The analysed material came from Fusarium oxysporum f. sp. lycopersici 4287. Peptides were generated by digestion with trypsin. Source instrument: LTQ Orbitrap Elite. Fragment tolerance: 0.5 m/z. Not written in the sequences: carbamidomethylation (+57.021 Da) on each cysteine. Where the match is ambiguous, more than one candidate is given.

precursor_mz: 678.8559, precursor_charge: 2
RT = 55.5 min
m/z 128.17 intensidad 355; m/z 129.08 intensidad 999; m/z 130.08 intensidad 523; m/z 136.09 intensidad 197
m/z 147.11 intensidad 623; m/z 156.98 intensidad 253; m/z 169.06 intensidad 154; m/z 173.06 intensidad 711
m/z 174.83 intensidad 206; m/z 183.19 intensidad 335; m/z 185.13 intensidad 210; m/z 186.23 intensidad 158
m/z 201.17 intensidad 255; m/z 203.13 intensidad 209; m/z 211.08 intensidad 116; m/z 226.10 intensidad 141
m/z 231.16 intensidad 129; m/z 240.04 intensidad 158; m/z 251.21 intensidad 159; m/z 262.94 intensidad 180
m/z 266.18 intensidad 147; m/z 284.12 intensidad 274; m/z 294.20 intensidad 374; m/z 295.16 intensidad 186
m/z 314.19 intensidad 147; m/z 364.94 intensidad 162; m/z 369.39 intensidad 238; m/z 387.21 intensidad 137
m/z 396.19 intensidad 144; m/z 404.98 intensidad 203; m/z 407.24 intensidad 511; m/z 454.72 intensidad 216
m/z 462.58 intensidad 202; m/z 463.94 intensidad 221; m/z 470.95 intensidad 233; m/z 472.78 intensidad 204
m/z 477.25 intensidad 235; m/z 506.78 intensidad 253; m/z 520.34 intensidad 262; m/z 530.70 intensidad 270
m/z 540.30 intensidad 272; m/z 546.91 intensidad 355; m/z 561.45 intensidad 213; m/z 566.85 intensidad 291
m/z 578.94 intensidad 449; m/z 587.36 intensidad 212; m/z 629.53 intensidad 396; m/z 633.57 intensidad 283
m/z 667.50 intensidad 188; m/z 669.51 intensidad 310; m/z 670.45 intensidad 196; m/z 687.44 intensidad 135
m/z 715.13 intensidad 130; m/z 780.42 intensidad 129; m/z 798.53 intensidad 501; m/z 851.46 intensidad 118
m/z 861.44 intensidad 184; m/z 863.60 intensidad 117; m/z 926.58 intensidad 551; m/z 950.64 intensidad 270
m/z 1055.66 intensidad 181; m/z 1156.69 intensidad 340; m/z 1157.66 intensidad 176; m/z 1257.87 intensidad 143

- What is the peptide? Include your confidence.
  {"VTTEKEFDLFK": "very strong"}

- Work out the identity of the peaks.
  {"147.11": "y1", "294.20": "y2", "407.24": "y3", "669.51": "y5", "798.53": "y6", "926.58": "y7", "463.94": "y7 2+", "1055.66": "y8", "1156.69": "y9", "578.94": "y9 2+", "1257.87": "y10", "629.53": "y10 2+", "201.17": "b2", "950.64": "b8", "129.08": "y1-H2O", "780.42": "y6-H2O", "183.19": "b2-H2O", "284.12": "b3-H2O", "173.06": "a2", "1157.66": "y9 isotope"}

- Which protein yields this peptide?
  1,3-beta-glucanosyltransferase (FOXG_05331, A0A0J9UVE4), residues 313 to 323.

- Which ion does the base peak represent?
  Peak at m/z 129.08, assigned y1-H2O: the last residue (K), charge 1+ after loss of water.